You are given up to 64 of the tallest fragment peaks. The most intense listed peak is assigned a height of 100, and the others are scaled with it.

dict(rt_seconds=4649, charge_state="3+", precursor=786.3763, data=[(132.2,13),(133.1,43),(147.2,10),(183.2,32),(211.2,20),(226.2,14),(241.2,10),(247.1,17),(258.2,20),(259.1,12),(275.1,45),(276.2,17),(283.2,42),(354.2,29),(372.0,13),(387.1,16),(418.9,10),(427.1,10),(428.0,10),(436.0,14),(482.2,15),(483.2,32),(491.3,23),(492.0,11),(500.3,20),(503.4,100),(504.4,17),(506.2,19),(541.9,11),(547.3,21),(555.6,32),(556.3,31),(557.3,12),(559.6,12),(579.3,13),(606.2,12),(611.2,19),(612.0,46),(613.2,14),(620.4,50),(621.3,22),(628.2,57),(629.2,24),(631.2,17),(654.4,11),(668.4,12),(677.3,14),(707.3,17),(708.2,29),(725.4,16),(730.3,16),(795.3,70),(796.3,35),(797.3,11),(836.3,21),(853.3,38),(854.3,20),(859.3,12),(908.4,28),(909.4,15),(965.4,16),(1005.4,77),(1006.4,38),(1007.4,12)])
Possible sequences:
- GGC[+57.0215]PK[+57.0215]APQQEELPLSSDMVEK, probability 0.65
Neutral mass: 2356.107 Da
Explained peaks: [(147.2, "y1"), (247.1, "a3"), (275.1, "b3"), (372.0, "b4"), (427.1, "b8++"), (491.3, "b9++"), (503.4, "y9++"), (506.2, "y4"), (555.6, "b10++"), (611.2, "b6-NH3 or b11-H2O++"), (620.4, "b11++"), (621.3, "y5"), (628.2, "b6"), (629.2, "b6 isotope"), (677.3, "b12++"), (707.3, "b7-H2O"), (708.2, "y6"), (725.4, "b7 or b13++"), (795.3, "y7"), (796.3, "y7 isotope"), (836.3, "b8-NH3"), (853.3, "b8"), (854.3, "b8 isotope"), (908.4, "y8"), (909.4, "y8 isotope"), (1005.4, "y9"), (1006.4, "y9 isotope")]

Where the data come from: The peptides result from digestion with trypsin. Fragmentation: HCD. The fragment scans are low resolution (about ±0.5 m/z).